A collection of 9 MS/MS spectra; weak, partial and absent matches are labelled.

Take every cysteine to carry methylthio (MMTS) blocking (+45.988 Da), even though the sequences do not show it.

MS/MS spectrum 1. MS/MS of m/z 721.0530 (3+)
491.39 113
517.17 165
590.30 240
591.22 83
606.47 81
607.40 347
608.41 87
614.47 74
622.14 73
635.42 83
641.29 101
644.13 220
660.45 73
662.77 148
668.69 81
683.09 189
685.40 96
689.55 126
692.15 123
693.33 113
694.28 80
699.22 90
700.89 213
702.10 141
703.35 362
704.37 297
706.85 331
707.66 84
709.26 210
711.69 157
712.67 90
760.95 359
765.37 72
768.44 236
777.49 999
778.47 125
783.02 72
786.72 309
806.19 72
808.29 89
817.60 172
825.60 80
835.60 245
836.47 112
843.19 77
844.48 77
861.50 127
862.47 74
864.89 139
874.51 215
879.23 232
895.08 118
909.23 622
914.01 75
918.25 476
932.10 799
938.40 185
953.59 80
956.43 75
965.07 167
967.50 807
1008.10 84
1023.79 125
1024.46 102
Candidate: VLLPALSPTMEM(ox)GTIVSWAK selected as M+1 0.70; else VLLPALSPTM(ox)EMGTIVSWAK selected as M+1 0.20
The peaks do not settle the modification site.
Protein match: Acetyltransferase component of pyruvate dehydrogenase complex (BEMITA_LOCUS8955, A0A7S5HG19); Residues: 79-98; Precursor neutral mass: 2160.137 Da (M+1 peak)
Interpreted peaks for the first candidate: 491.39 y4 | 590.30 y5 | 703.35 y6 | 861.50 y8 | 777.49 y14(2+) | 918.25 y17(2+) | 607.40 b6 | 835.60 b16(2+) | 879.23 b17(2+) | 844.48 y8-NH3 | 874.51 b9-H2O | 685.40 y12(2+) or y6-H2O | 591.22 y5 isotope | 608.41 b6 isotope | 862.47 y8 isotope

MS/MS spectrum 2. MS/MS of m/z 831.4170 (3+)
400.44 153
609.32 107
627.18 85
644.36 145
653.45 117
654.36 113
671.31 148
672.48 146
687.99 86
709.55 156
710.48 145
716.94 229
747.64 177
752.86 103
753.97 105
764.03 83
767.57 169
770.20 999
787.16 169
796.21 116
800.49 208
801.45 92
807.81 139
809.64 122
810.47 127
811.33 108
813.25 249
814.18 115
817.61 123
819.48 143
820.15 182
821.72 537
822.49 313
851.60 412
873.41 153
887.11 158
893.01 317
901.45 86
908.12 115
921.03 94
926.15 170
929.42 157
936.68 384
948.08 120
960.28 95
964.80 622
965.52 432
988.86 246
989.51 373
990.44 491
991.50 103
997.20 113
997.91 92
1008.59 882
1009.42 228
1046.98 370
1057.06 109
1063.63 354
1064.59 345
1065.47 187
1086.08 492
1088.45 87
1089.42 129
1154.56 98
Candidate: ALHGESNVQEISYIESDVVPGVK + a sodium ion in place of a proton (+21.982 Da) (site open) 0.90
Protein match: Malate dehydrogenase (BEMITA_LOCUS7551, A0A7S5HG64); Residues: 269-291; Precursor neutral mass: 2491.229 Da
Interpreted peaks: 400.44 y4 | 800.49 y8 | 929.42 y9 | 1086.08 y20(2+) | 1154.56 y21(2+) | 770.20 y21(3+) | 936.68 b9 | 644.36 b12(2+) | 948.08 b17(2+) | 1046.98 b19(2+) | 801.45 y8 isotope

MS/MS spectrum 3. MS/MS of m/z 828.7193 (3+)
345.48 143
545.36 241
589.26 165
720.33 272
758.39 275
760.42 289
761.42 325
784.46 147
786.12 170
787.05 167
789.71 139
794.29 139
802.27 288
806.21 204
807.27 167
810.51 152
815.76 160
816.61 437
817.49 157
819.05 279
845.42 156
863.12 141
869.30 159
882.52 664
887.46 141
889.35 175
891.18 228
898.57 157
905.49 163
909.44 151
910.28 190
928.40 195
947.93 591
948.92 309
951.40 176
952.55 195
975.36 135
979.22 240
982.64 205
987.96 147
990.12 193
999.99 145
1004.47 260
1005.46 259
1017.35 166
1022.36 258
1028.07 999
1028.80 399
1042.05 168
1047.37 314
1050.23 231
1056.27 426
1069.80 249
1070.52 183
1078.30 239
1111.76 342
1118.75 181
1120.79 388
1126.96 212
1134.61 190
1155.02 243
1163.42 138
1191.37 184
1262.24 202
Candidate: SQEMLMTFQQELQQSEAELGR selected as M+1 0.98
Cleavages seen: 11 of 20; Protein match: Uncharacterized protein (BEMITA_LOCUS10834, A0A9P0AFZ0); Residues: 1293-1313; Precursor neutral mass: 2483.136 Da (M+1 peak)
Interpreted peaks: 545.36 y5 | 761.42 y7 | 889.35 y8 | 1017.35 y9 | 758.39 y13(2+) | 882.52 y15(2+) | 947.93 y16(2+) | 1004.47 y17(2+) | 1134.61 y19(2+) | 589.26 b5 | 720.33 b6 | 905.49 b15(2+) | 1155.02 b20(2+) | 951.40 b8-NH3

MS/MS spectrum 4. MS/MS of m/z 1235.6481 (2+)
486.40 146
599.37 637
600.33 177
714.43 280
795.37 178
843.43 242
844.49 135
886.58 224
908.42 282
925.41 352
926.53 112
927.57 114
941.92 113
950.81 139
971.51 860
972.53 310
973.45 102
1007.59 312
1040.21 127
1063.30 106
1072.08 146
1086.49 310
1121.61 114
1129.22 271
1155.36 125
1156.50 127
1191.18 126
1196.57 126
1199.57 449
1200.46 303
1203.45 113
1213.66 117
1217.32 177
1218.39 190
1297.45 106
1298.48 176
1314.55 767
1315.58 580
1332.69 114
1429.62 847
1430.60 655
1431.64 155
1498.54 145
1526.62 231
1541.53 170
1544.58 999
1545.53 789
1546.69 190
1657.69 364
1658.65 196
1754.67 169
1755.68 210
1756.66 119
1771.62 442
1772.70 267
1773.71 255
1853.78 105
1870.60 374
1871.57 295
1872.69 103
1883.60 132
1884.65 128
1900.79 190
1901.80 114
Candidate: VLNELENIDDDLDKEDIVIVR selected as M+1 0.99
Cleavages seen: 16 of 20; Protein match: Thioredoxin domain-containing protein (BEMITA_LOCUS10480, A0A9P0F4Q0); Residues: 491-511; Precursor neutral mass: 2469.282 Da (M+1 peak)
Interpreted peaks: 486.40 y4 | 599.37 y5 | 714.43 y6 | 843.43 y7 | 971.51 y8 | 1086.49 y9 | 1199.57 y10 | 1314.55 y11 | 1429.62 y12 | 1544.58 y13 | 1657.69 y14 | 1771.62 y15 | 886.58 y15(2+) | 1900.79 y16 | 950.81 y16(2+) | 1007.59 y17(2+) | 1072.08 y18(2+) | 1129.22 y19(2+) | 925.41 b8 | 1040.21 b9 | 1155.36 b10 | 1498.54 b13 | 1755.68 b15 | 1870.60 b16 | 1526.62 y13-H2O | 1754.67 y15-NH3 | 795.37 b7-NH3 | 908.42 b8-NH3 | 1853.78 b16-NH3 | 600.33 y5 isotope | 844.49 y7 isotope | 926.53 b8 isotope | 972.53 y8 isotope | 1200.46 y10 isotope | 1315.58 y11 isotope | 1430.60 y12 isotope | 1545.53 y13 isotope | 1658.65 y14 isotope | 1756.66 b15 isotope | 1772.70 y15 isotope | 1871.57 b16 isotope | 1901.80 y16 isotope

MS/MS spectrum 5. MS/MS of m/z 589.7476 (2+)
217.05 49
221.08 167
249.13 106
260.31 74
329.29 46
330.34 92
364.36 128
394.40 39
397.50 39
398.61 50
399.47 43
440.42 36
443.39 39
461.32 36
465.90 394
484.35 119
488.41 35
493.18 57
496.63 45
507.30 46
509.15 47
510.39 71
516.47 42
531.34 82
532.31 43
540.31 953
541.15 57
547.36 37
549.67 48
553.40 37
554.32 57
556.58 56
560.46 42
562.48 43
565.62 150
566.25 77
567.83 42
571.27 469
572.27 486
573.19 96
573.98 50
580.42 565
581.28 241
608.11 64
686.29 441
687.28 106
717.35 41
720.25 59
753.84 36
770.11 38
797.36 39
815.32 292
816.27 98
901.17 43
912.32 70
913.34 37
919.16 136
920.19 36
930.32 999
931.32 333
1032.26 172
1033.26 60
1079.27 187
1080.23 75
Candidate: VCDEDSSHIK 0.99
Precursor mass error: +5.3 ppm; Cleavages seen: 8 of 9; Protein match: Cytochrome c oxidase subunit 5B, mitochondrial (BEMITA_LOCUS4124, A0A9P0A625); Residues: 92-101; Precursor neutral mass: 1177.481 Da; Termini: one end was not made by the enzyme
Interpreted peaks: 260.31 y2 | 484.35 y4 | 571.27 y5 | 686.29 y6 | 815.32 y7 | 930.32 y8 | 465.90 y8(2+) | 1079.27 y9 | 540.31 y9(2+) | 249.13 b2 | 493.18 b4 | 608.11 b5 | 919.16 b8 | 1032.26 b9 | 554.32 y5-NH3 | 797.36 y7-H2O | 912.32 y8-H2O | 531.34 y9-H2O(2+) | 901.17 b8-H2O | 221.08 a2 | 580.42 parent-H2O(2+) | 687.28 y6 isotope | 816.27 y7 isotope | 920.19 b8 isotope | 931.32 y8 isotope | 1033.26 b9 isotope | 1080.23 y9 isotope

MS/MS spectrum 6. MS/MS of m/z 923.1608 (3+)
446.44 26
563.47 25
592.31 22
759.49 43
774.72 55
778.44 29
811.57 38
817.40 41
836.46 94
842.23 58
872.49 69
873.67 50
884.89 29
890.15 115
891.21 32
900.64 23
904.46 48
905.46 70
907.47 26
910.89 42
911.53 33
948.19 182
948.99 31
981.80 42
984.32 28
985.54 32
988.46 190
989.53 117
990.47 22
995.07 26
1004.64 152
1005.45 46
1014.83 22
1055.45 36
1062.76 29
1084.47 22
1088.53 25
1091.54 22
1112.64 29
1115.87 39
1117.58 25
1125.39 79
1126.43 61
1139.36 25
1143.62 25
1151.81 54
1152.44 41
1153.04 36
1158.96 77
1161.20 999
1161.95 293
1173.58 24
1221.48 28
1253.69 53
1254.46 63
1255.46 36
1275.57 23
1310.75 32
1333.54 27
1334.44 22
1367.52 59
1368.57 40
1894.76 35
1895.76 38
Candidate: FLGKPTDIPDTTIIEHPIWSTWAK selected as M+1 0.99
Cleavages seen: 12 of 23; Protein match: Myogenesis-regulating glycosidase-like (BEMITA_LOCUS9416, A0A9P0AGJ8); Residues: 259-282; Precursor neutral mass: 2766.461 Da (M+1 peak)
Interpreted peaks: 592.31 y5 | 778.44 y6 | 988.46 y8 | 1125.39 y9 | 1254.46 y10 | 1367.52 y11 | 1894.76 y16 | 948.19 y16(2+) | 1004.64 y17(2+) | 1112.64 y19(2+) | 1161.20 y20(2+) | 1253.69 y22(2+) | 836.46 y22(3+) | 759.49 b7 | 872.49 b8 | 1084.47 b10 | 890.15 b16(2+) | 995.07 b18(2+) | 989.53 y8 isotope | 1126.43 y9 isotope | 1255.46 y10 isotope | 1368.57 y11 isotope | 1895.76 y16 isotope

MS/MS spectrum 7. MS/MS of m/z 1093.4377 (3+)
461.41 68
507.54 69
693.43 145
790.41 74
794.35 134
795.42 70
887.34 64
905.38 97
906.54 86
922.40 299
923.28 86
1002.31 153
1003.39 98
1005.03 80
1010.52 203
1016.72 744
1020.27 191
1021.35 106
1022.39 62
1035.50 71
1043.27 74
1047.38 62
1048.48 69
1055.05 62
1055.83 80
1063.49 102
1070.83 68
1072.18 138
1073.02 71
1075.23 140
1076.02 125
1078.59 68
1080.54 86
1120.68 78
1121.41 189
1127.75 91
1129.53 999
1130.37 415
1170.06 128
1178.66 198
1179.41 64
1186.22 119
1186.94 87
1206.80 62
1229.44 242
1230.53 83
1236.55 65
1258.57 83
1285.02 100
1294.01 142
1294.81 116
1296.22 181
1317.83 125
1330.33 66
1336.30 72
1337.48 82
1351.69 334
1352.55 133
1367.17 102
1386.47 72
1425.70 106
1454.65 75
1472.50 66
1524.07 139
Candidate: DDPTFDESLPGCHMVDSCSNIQTGEQFGR selected as M+1 0.99
Cleavages seen: 11 of 28; Protein match: Chitin-binding type-2 domain-containing protein (BEMITA_LOCUS11422, A0A9P0ALF5); Residues: 396-424; Precursor neutral mass: 3277.291 Da (M+1 peak)
Interpreted peaks: 922.40 y8 | 1035.50 y9 | 1236.55 y11 | 1472.50 y13 | 1129.53 y20(2+) | 1186.22 y21(2+) | 1229.44 y22(2+) | 1294.01 y23(2+) | 1351.69 y24(2+) | 1016.72 y27(3+) | 1055.05 y28(3+) | 1020.27 b9 | 1178.66 b21(2+) | 905.38 y8-NH3 | 1454.65 y13-H2O | 1002.31 b9-H2O | 1055.83 b19-H2O(2+) | 693.43 y6 or y12(2+) | 794.35 y7 or y14(2+) | 1524.07 y27(2+) or b27(2+) | 923.28 y8 isotope | 1003.39 b9-H2O isotope

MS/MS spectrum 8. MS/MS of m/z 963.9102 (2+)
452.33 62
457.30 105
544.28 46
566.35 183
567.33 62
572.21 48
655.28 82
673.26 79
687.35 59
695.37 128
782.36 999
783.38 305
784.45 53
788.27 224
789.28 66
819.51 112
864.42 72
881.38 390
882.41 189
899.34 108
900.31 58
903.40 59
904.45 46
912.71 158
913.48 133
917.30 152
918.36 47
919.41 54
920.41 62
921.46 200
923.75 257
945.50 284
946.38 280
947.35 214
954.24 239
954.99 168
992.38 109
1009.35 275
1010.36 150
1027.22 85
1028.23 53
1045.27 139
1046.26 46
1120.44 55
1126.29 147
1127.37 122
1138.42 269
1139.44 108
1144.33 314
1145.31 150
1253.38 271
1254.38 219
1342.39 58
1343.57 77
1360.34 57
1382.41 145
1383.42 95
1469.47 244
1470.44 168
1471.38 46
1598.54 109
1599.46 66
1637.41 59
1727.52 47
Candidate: TPEESEDEQVSENYAAK selected as M+1 0.90
Cleavages seen: 14 of 16; Protein match: Aspartyl/asparaginy/proline hydroxylase domain-containing protein (BEMITA_LOCUS10436, A0A9P0C669); Residues: 248-264; Precursor neutral mass: 1925.806 Da (M+1 peak)
Interpreted peaks: 452.33 y4 | 566.35 y5 | 695.37 y6 | 782.36 y7 | 881.38 y8 | 1009.35 y9 | 1138.42 y10 | 1253.38 y11 | 1382.41 y12 | 1469.47 y13 | 1598.54 y14 | 1727.52 y15 | 912.71 y16(2+) | 457.30 b4 | 544.28 b5 | 673.26 b6 | 788.27 b7 | 917.30 b8 | 1045.27 b9 | 1144.33 b10 | 1360.34 b12 | 1637.41 b14 | 992.38 y9-NH3 | 1120.44 y10-H2O | 655.28 b6-H2O | 899.34 b8-H2O | 1027.22 b9-H2O | 1126.29 b10-H2O | 1342.39 b12-H2O | 1343.57 b12-NH3 | 954.24 parent-H2O(2+) | 567.33 y5 isotope | 783.38 y7 isotope | 789.28 b7 isotope | 882.41 y8 isotope | 900.31 b8-H2O isotope | 918.36 b8 isotope | 1010.36 y9 isotope | 1046.26 b9 isotope | 1139.44 y10 isotope | 1145.31 b10 isotope | 1254.38 y11 isotope | 1383.42 y12 isotope | 1470.44 y13 isotope | 1599.46 y14 isotope

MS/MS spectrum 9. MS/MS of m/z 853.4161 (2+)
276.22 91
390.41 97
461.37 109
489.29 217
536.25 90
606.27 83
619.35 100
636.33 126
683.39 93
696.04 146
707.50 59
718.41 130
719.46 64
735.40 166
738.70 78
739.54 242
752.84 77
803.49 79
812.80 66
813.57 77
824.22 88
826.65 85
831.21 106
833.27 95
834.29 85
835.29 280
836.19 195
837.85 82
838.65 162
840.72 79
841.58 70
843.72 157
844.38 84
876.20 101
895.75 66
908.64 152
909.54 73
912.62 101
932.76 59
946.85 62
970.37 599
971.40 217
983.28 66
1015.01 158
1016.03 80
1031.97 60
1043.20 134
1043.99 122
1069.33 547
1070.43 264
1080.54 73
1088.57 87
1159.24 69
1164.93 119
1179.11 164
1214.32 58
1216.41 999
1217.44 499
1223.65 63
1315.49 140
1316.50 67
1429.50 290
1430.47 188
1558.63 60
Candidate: FQNVFVDGDFEFLK selected as M+1 0.99
Cleavages seen: 8 of 13; Protein match: non-specific serine/threonine protein kinase (BEMITA_LOCUS5752, A0A9P0C9A1); Residues: 477-490; Precursor neutral mass: 1704.818 Da (M+1 peak)
Interpreted peaks: 536.25 y4 | 683.39 y5 | 970.37 y8 | 1069.33 y9 | 1216.41 y10 | 1315.49 y11 | 1429.50 y12 | 276.22 b2 | 489.29 b4 | 636.33 b5 | 735.40 b6 | 1558.63 b13 | 619.35 b5-NH3 | 718.41 b6-NH3 | 833.27 b7-NH3 | 843.72 parent-H2O(2+) | 719.46 b6-NH3 isotope | 971.40 y8 isotope | 1070.43 y9 isotope | 1217.44 y10 isotope | 1316.50 y11 isotope | 1430.47 y12 isotope

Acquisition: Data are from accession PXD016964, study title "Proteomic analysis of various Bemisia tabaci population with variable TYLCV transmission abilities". The sample material stems from Bemisia tabaci. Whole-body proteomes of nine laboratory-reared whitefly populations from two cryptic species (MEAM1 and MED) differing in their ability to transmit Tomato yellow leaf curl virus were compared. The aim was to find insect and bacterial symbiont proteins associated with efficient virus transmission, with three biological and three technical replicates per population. Sample conditions: material: whole adult insects; medium: cotton seedlings. The enzyme used for digestion was trypsin. Data acquired on LTQ Orbitrap Velos. MS2 resolution: low (0.5 m/z tolerance).